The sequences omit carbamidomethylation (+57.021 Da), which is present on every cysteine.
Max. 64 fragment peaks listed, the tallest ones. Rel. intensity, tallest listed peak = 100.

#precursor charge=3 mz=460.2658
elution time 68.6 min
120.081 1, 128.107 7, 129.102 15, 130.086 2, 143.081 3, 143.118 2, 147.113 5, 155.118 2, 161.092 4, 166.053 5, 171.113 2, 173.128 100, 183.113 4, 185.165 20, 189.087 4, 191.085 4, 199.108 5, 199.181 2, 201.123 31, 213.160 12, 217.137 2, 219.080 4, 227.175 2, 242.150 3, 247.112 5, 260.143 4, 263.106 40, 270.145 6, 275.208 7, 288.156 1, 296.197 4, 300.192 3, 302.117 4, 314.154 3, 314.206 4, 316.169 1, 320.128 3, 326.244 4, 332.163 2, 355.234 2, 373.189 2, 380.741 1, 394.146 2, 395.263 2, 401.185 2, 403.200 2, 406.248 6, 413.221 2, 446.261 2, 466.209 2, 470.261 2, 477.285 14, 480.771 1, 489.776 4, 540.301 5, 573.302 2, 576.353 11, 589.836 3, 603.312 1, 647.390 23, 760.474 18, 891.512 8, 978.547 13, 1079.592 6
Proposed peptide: SLVTSMLAVAMKK
Estimated confidence: confident, 99%
Modified residues: none
Formula: C60H111N15O17S2
Explained intensity: 80%
Backbone bonds with an ion: 11 of 12
Neutral mass: 1377.776 Da
Order not fixed by the main ion series: S1-L2
Identified fragments:
- y1-H2O, 129.10
- y1-NH3, 130.09
- internal-AV-CO, 143.12
- y1, 147.11
- internal-TS-CO, 161.09
- internal-AV, 171.11
- a2, 173.13
- b2-H2O, 183.11
- internal-LV-CO, 185.17
- internal-TS, 189.09
- internal-SM-CO, 191.09
- b2, 201.12
- internal-LV, 213.16
- internal-SM, 219.08
- internal-AVA, 242.15
- internal-MK, 260.14
- internal-VTS-H2O, 270.15
- y2, 275.21
- internal-VTS, 288.16
- internal-LVT-H2O, 296.20
- b3, 300.19
- internal-TSM-H2O, 302.12
- internal-SML-H2O, 314.15
- internal-LVT, 314.21
- internal-MLA, 316.17
- internal-TSM, 320.13
- internal-SML, 332.16
- internal-LAVA, 355.23
- internal-AVAM, 373.19
- y7^2, 380.74
- internal-SMLA, 403.20
- y3, 406.25
- y8^2, 446.26
- b5-H2O, 470.26
- y4, 477.29
- y9-H2O^2, 480.77
- y9^2, 489.78
- y10^2, 540.30
- y5, 576.35
- y11^2, 589.84
- y6, 647.39
- y7, 760.47
- y8, 891.51
- y9, 978.55
- y10, 1079.59

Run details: Peptides were generated by digestion with trypsin. For these measurements the instrument was Orbitrap Exploris 480 and fragmentation was done by HCD.